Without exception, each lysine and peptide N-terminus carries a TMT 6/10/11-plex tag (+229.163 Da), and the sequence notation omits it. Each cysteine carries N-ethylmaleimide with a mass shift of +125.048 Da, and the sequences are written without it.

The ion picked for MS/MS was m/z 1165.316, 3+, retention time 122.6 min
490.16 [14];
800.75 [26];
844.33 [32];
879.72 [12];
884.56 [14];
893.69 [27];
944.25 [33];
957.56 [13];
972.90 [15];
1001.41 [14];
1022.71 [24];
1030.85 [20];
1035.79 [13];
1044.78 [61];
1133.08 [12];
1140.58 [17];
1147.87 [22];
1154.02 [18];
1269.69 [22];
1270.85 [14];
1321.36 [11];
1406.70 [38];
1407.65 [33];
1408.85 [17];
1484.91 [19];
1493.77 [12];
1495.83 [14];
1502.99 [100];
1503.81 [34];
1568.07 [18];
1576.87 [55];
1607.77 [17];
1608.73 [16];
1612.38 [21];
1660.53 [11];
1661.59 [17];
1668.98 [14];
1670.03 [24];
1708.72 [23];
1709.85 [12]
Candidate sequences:
1) LFPQLEGKVESVTGGSPLTNQYYLAAPR (highly likely, 90%)
Formula: C154[13C]8H255N37[15N]2O46 | Matched intensity: 64% | Source protein: All-trans-retinol 13,14-reductase (Retsat, Q64FW2) | Observed mass: 3492.926 Da
Fragment assignments:
- 1406.70: y12
- 1493.77: y13
- 1607.77: y15
- 1708.72: y16
- 1502.99: y26++
- 490.16: b2
- 957.56: b6
- 800.75: b10++
- 844.33: b11++
- 893.69: b12++
- 944.25: b13++
- 972.90: b14++
- 1001.41: b15++
- 1044.78: b16++
- 1321.36: b21++
- 1612.38: b26++
- 1660.53: b27++
- 1668.98: b11-H2O
- 1670.03: b11-NH3
- 1035.79: b16-H2O++
- 1140.58: b18-H2O++
- 1407.65: y12 isotope
- 1608.73: y15 isotope
- 1709.85: y16 isotope

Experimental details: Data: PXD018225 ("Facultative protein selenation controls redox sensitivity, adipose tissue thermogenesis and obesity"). The sample analysed here came from Mus musculus. The digest was prepared with trypsin. Instrument: LTQ Orbitrap Velos (fragmentation by CID). Fragments were measured at unit resolution, so match them within 0.5 m/z.